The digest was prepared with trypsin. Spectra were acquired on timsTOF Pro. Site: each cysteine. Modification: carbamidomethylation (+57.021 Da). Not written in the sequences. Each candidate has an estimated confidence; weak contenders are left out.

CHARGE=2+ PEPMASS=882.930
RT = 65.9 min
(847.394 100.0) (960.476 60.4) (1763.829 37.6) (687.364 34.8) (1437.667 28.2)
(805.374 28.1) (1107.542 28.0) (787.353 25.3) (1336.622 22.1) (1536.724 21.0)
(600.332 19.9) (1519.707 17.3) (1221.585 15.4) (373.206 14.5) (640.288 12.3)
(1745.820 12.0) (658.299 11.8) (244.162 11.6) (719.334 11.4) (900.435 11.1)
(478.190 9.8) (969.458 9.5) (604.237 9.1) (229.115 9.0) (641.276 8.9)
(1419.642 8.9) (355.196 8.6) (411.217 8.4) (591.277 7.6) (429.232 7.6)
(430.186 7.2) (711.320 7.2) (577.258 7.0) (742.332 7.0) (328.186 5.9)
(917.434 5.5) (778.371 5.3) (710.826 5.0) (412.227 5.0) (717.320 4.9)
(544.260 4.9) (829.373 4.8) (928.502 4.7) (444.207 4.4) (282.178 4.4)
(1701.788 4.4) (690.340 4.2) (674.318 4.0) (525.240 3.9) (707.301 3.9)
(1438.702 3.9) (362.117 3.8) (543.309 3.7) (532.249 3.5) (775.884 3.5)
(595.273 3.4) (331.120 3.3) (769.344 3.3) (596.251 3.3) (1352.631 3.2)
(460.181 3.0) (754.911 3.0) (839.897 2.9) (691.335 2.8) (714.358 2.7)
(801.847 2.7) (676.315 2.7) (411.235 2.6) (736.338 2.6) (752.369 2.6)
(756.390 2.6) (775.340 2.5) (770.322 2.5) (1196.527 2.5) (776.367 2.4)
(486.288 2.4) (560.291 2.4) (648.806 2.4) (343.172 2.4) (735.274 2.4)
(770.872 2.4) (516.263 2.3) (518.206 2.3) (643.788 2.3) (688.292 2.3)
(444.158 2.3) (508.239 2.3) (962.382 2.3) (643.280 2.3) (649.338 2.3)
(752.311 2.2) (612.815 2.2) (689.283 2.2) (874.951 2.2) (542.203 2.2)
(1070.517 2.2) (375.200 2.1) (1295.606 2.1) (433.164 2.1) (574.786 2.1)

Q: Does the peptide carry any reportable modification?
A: None.

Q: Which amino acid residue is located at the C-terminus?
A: Lysine, written K.

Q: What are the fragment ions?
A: 847.394 [y8]; 960.476 [y9]; 687.364 [y7]; 1437.667 [y13]; 805.374 [b7]; 1107.542 [y10]; 787.353 [b7-H2O]; 1336.622 [y12]; 1536.724 [y14]; 600.332 [y6]; 1519.707 [y14-NH3]; 1221.585 [y11]; 373.206 [y3]; 640.288 [b6-H2O]; 658.299 [b6]; 244.162 [y2]; 719.334 [y13++]; 900.435 [b8-H2O]; 478.190 [internal-TDNF]; 229.115 [b2]; 641.276 [b6-NH3]; 1419.642 [y13-H2O]; 355.196 [y3-H2O]; 411.217 [b4-H2O]; 429.232 [b4]; 328.186 [b3]; 710.826 [y13-NH3++]; 544.260 [b5]; 829.373 [y8-H2O]; 543.309 [y5]; 331.120 [internal-TDN]; 486.288 [y4]; 516.263 [a5]; 375.200 [internal-NFL]

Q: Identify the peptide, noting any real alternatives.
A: EVVTDNFLCSGGIEPK
Probability correct: 99%

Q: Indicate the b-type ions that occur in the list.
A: b2, b3, b4, b5, b6 and b7.

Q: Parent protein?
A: C3/C5 convertase (LOC113078027, A0A6P6NAL9, Carassius auratus), residues 664 to 679; the same sequence is also encoded elsewhere (other genes: 3).

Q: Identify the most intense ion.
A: The identity of the m/z 847.394 peak is y8: the last 8 residues (CSGGIEPK), charge 1+.

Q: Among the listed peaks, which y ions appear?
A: y2, y3, y4, y5, y6, y7, y8, y9, y10, y11, y12, y13 and y14.